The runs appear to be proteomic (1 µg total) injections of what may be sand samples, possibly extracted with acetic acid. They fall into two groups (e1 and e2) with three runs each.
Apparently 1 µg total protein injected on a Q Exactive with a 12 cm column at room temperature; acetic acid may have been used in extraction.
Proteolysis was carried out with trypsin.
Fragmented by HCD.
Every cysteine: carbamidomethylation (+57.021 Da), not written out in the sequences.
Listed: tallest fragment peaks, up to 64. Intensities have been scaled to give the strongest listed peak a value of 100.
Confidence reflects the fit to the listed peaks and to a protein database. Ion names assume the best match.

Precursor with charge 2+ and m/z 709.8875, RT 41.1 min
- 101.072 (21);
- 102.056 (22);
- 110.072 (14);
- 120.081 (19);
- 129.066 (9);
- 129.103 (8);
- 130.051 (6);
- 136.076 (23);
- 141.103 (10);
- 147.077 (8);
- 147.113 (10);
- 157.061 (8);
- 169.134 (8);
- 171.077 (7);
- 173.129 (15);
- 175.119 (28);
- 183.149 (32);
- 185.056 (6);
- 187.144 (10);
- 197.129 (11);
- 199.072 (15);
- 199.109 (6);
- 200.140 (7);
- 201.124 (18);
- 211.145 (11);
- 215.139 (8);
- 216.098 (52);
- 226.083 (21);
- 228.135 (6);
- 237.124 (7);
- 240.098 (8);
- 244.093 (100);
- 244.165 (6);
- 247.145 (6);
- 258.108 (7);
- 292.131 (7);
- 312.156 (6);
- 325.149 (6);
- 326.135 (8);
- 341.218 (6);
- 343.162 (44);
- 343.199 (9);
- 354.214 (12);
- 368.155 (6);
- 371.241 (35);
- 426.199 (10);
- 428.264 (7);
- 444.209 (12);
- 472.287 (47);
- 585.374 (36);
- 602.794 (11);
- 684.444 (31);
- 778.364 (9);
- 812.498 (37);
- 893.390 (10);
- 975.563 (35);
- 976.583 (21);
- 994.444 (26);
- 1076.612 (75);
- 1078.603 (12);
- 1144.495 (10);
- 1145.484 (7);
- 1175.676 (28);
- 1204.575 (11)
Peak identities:
mz,ion
175.119,y1
371.241,y3
472.287,y4
585.374,y5
684.444,y6
812.498,y7
975.563,y8
1076.612,y9
1175.676,y10
244.093,b2
343.162,b3
444.209,b4
354.214,y3-NH3
226.083,b2-H2O
325.149,b3-H2O
326.135,b3-NH3
426.199,b4-H2O
216.098,a2
169.134,internal PV-CO
173.129,internal VT-CO
187.144,internal LT-CO
197.129,internal PV
199.109,internal TP
200.140,internal QV-CO
201.124,internal VT
215.139,internal LT
228.135,internal QV
292.131,internal YQ
341.218,internal QVL
101.072,Imm-Q
102.056,Imm-E
136.076,Imm-Y
Best candidate: NEVTYQVLTPVR
Match probability: 99%
Elemental formula: C63H103N17O20
Mass error: +2.8 ppm
Intensity explained: 70%
Bond coverage: 9 of 11
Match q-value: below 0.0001
Precursor neutral mass: 1417.760 Da
Stretches of unproven order: N1-E2, P10-V11